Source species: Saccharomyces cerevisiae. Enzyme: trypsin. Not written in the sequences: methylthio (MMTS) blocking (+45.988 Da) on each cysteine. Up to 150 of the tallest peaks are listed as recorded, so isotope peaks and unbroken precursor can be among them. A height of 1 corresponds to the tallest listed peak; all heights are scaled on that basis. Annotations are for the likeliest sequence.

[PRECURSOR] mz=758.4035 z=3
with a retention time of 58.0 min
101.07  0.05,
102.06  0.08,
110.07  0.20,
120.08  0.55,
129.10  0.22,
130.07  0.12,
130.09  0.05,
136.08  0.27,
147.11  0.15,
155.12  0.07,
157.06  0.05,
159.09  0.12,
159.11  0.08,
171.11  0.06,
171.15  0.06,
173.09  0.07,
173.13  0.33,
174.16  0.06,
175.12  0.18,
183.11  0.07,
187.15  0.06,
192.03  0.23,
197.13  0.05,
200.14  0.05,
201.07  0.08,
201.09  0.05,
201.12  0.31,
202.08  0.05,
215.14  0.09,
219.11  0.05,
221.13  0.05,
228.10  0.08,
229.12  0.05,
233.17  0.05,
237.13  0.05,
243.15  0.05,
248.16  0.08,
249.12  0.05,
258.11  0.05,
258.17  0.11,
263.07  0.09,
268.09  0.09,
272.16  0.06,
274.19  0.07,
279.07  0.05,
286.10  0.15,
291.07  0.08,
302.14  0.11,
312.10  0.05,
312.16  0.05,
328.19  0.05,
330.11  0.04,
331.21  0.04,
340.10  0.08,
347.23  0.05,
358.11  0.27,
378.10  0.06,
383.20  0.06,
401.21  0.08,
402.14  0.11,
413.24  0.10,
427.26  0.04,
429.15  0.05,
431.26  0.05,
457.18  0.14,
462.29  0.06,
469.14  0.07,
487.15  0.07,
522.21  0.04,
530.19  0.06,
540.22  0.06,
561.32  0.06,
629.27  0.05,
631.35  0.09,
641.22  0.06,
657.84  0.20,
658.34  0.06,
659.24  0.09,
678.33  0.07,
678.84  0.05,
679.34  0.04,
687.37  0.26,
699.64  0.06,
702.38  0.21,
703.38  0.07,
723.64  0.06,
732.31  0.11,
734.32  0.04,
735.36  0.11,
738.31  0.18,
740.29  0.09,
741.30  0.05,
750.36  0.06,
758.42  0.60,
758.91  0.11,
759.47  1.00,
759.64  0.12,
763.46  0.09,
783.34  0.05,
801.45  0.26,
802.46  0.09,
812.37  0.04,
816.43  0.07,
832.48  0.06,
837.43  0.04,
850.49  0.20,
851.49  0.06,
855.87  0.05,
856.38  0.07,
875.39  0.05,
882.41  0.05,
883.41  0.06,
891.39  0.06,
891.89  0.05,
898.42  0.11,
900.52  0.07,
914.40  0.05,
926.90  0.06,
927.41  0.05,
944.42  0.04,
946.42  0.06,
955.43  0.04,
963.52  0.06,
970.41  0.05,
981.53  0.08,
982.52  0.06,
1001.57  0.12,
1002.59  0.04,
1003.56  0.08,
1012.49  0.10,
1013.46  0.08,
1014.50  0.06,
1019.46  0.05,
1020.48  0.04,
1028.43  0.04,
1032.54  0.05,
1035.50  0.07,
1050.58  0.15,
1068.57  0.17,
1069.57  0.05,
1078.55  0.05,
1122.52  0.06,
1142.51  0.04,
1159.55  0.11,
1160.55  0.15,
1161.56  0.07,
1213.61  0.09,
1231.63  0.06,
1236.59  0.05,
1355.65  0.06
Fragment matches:
147.11 → y(1) +K
159.11 → y(3)^2 +VA
431.26 → y(4) +N
631.35 → y(6) +AE
702.38 → y(7) +A
801.45 → y(8) +V
900.52 → y(9) +V
1001.57 → y(10) +T
215.14 → b(2) +TL
1012.49 → b(10)
1159.55 → b(11) +F
129.10 → y(1)-18
130.09 → y(1)-17
200.14 → y(2)-18
201.12 → y(2)-17
197.13 → b(2)-18
187.15 → a(2)
102.06 → imm E
110.07 → imm H
120.08 → imm F
136.08 → imm Y
802.46 → y(8) M+1
1002.59 → y(10) M+1
1160.55 → b(11) M+1
Matches:
  TLAPHGTYNGFITVVAAENVAK [high, 99%]
Formula: C103H161N27O31
Precursor mass error: +1.5 ppm
Intensity explained: 24%
Bond coverage: 11 of 21
Protein match: Tricalbin-3 (TCB3, Q03640)
Location: 1408-1429
Organism: Saccharomyces cerevisiae